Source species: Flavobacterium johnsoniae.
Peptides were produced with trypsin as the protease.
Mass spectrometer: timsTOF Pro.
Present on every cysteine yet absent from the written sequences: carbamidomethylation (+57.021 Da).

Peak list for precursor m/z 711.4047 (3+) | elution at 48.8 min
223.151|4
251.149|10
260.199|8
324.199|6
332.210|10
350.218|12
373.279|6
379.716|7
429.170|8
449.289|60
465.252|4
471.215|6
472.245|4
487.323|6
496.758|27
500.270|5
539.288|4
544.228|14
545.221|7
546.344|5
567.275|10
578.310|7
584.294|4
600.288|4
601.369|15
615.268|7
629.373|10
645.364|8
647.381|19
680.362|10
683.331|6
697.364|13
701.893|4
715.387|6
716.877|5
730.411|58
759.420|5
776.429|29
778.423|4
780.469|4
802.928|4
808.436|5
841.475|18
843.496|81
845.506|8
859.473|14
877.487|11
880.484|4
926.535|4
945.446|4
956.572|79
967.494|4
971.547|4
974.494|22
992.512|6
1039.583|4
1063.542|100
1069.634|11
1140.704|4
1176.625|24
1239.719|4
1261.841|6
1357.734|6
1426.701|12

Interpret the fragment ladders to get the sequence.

Precursor: m/z 711.4047; charge: 3+; neutral mass: 2131.192 Da.

y ladder, read from the C-terminal end, beginning with water plus a proton (19.018):
y2 260.199: +241.181 = tentatively K + L/I, order unknown
y3 373.279: +113.080 = L/I
y4 487.323: +114.044 = N
y5 601.369: +114.046 = N
y6 730.411: +129.042 = E
y7 843.496: +113.085 = L/I
y8 956.572: +113.076 = L/I
y10 1140.704: +184.132 = tentatively A + L/I, order unknown
From the last y ion to the intact peptide (MH+): 991.50 = a gap, not read here

Starting from a proton (1.007), the b series reads from the N-terminus:
b2 251.149: +250.142 = tentatively H + L/I, order unknown
b3 350.218: +99.069 = V
b4 449.289: +99.071 = V
b5 546.344: +97.055 = P
b6 647.381: +101.037 = T
b7 776.429: +129.048 = E
b8 877.487: +101.058 = T
b9 992.512: +115.025 = D
b10 1063.542: +71.030 = A
b11 1176.625: +113.083 = L/I

So far the sequence reads {250.142}VVPTETDALLLENNL{241.181}, with masses in place of the unread parts. Any L could be I.

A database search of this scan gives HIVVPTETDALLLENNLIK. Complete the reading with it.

HI weighs 250.143, for the gap of 250.142.
IK weighs 241.179, for the gap of 241.181.
Whole peptide: calculated 2131.189 Da, measured 2131.192.

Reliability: 0.99
Marked peaks: [(1063.542, "b10"), (843.496, "y7"), (956.572, "y8"), (449.289, "b4"), (730.411, "y6"), (776.429, "b7"), (496.758, "b9++"), (1176.625, "b11"), (974.494, "b9-H2O"), (647.381, "b6"), (601.369, "y5"), (859.473, "b8-H2O"), (544.228, "internal PTETD"), (350.218, "b3"), (877.487, "b8"), (332.210, "b3-H2O"), (251.149, "b2"), (629.373, "b6-H2O"), (645.364, "b12++"), (260.199, "y2"), (615.268, "internal PTETDA"), (379.716, "b7-H2O++"), (324.199, "b6++"), (373.279, "y3"), (487.323, "y4"), (992.512, "b9"), (546.344, "b5"), (1140.704, "y10"), (701.893, "b13++"), (223.151, "a2")]